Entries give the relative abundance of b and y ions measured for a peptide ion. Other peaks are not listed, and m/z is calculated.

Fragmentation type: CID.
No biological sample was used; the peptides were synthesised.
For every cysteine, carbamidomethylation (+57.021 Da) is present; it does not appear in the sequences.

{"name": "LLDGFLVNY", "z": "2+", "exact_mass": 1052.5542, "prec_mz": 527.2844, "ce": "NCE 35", "mz": [182.081,227.175,296.124,342.202,395.193,399.224,508.277,546.292,655.345,659.376,712.366,758.445,827.393,872.488,940.477], "intensity": [25,3,53,4,25,3,100,83,2,28,4,70,5,62,2], "annotation": ["y1","b2","y2","b3","y3","b4","y4","b5","y5","b6","y6","b7","y7","b8","y8"]}

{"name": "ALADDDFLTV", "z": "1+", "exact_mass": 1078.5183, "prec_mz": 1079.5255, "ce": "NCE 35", "mz": [332.218,371.193,479.286,486.219,594.313,601.246,709.340,748.315,824.367,861.399,895.404,962.447,1008.488], "intensity": [2,1,1,7,3,9,2,45,1,100,6,88,1], "annotation": ["y3","b4","y4","b5","y5","b6","y6","b7","y7","b8","y8","b9","y9"]}

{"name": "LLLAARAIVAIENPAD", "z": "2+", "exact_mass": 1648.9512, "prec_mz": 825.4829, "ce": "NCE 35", "mz": [302.135,340.259,411.297,416.178,461.316,482.334,545.220,553.376,617.898,620.338,638.435,655.857,658.304,709.472,712.399,723.446,729.341,758.964,768.941,828.410,921.624,941.494,992.661,1012.531,1105.746,1168.632,1234.788,1239.669,1310.706,1348.831,1423.790,1445.884,1536.874], "intensity": [27,2,2,17,1,1,42,3,8,3,11,5,29,20,18,14,53,27,20,1,60,2,33,5,100,4,32,2,1,27,1,1,1], "annotation": ["y3","b3","b4","y4","b9 2+","b5","y5","b11 2+","b12 2+","y12 2+","b6","y13 2+","y6","b7","y14 2+","b14 2+","y7","b15 2+","y15 2+","y8","b9","y9","b10","y10","b11","y11","b12","y12","y13","b13","y14","b14","y15"]}

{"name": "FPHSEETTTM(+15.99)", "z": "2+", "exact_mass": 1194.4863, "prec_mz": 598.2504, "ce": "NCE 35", "mz": [245.128,267.101,364.156,368.149,382.187,465.204,469.196,469.219,476.190,515.727,524.716,598.239,598.262,727.281,727.305,814.313,828.352,929.400,951.372,1030.448,1048.425], "intensity": [2,44,1,14,6,1,19,19,4,16,5,1,1,28,28,4,30,58,1,100,1], "annotation": ["b2","y2","b6 2+","y3","b3","b8 2+","y4","b4","y8 2+","b9 2+","y9 2+","y5","b5","y6","b6","y7","b7","b8","y8","b9","y9"]}

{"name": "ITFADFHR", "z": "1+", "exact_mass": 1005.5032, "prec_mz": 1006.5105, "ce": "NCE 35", "mz": [312.178,362.207,433.245,459.246,548.271,574.273,645.310,695.340,792.379,832.399,893.426], "intensity": [2,1,1,100,2,6,3,4,7,37,3], "annotation": ["y2","b3","b4","y3","b5","y4","y5","b6","y6","b7","y7"]}